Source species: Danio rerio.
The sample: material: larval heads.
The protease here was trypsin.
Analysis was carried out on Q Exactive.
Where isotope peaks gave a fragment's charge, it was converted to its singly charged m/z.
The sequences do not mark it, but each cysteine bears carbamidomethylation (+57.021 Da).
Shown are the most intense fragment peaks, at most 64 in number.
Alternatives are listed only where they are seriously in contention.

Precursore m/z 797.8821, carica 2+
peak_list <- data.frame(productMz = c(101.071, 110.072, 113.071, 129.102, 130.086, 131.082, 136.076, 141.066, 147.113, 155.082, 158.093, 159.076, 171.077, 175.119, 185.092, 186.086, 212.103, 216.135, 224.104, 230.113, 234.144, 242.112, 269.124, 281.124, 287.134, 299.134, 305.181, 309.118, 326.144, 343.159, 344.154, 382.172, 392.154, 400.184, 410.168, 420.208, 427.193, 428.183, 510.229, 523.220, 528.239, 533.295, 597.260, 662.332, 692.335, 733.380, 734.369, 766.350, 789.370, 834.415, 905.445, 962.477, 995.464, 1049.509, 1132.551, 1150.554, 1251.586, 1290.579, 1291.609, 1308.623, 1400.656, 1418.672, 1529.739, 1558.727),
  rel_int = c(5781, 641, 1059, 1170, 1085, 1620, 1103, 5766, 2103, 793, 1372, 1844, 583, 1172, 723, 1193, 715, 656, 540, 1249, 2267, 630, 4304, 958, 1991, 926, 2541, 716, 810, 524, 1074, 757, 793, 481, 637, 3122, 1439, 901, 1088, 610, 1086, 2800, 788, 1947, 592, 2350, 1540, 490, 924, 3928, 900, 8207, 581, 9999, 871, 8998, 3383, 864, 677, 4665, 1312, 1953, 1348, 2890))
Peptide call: GTQGTTSGATAELDASK [99%]
PTMs: none
Elemental formula: C63H107N19O29
Calculated monoisotopic mass: 1593.7482 Da
Precursor mass error: +0.9 ppm
Matched intensity: 74%
Backbone bonds with an ion: 14 of 16
Observed mass: 1593.750 Da
Order taken from the database: G1-T2, T10-A11
Assigned peaks: 147.113 -> y1, 234.144 -> y2, 305.181 -> y3, 420.208 -> y4, 533.295 -> y5, 662.332 -> y6, 834.415 -> y8, 905.445 -> y9, 962.477 -> y10, 1049.509 -> y11, 1150.554 -> y12, 1308.623 -> y14, 159.076 -> b2, 287.134 -> b3, 344.154 -> b4, 1290.579 -> b14, 129.102 -> y1-H2O, 130.086 -> y1-NH3, 216.135 -> y2-H2O, 1132.551 -> y12-H2O, 1291.609 -> y14-NH3, 1418.672 -> y15-H2O, 141.066 -> b2-H2O, 269.124 -> b3-H2O, 326.144 -> b4-H2O, 427.193 -> b5-H2O, 528.239 -> b6-H2O, 131.082 -> a2, 789.370 -> prec-NH3++, 158.093 -> internal QG-CO, 186.086 -> internal QG, 212.103 -> internal TQ-H2O, 230.113 -> internal TQ, 101.071 -> Q immonium